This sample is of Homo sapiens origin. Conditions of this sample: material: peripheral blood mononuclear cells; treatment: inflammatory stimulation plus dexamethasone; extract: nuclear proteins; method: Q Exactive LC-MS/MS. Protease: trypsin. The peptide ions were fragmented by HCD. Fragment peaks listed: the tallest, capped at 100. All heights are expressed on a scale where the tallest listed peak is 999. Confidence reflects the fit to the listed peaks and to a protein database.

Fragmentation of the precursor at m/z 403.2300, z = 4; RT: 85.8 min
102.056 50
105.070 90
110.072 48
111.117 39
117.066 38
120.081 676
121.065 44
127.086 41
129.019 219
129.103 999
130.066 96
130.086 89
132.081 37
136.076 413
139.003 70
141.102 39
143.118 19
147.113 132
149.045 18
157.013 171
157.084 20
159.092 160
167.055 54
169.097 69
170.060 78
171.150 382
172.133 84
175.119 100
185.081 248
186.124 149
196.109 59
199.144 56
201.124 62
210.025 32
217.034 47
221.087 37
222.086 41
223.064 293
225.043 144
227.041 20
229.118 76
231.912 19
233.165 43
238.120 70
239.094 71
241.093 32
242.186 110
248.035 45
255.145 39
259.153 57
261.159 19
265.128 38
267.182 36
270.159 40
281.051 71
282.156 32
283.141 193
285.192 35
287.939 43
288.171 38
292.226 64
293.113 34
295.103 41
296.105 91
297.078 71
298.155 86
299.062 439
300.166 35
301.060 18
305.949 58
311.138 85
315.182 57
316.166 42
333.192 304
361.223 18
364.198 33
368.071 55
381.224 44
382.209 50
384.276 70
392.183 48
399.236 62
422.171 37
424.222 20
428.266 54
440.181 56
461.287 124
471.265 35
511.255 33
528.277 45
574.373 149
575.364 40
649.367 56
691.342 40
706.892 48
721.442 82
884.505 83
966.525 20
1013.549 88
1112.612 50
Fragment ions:
mz,ion
147.11,y1
333.19,y2
461.29,y3
574.37,y4
721.44,y5
361.22,y5(2+)
884.51,y6
1013.55,y7
1112.61,y8
649.37,y10(2+)
471.27,y11(3+)
199.14,b2
129.10,y1-H2O
130.09,y1-NH3
315.18,y2-H2O
316.17,y2-NH3
171.15,a2
285.19,a3
300.17,int. NGK
392.18,int. VEY
399.24,int. VNGK
422.17,int. EYF-H2O
424.22,int. YFL
428.27,int. LKW
440.18,int. EYF
102.06,imm. E
120.08,imm. F
136.08,imm. Y
159.09,imm. W
Peptide: VVNGKVEYFLKWK, probability 90%
Elemental formula: C79H120N18O18 | Monoisotopic mass: 1608.9028 Da | Mass error: -7.4 ppm | Backbone bonds with an ion: 10 of 12 | From protein: Chromobox protein homolog 3 (CBX3, Q13185) | Position in protein: 40-52 | Species: Homo sapiens | Order taken from the database: G4-K5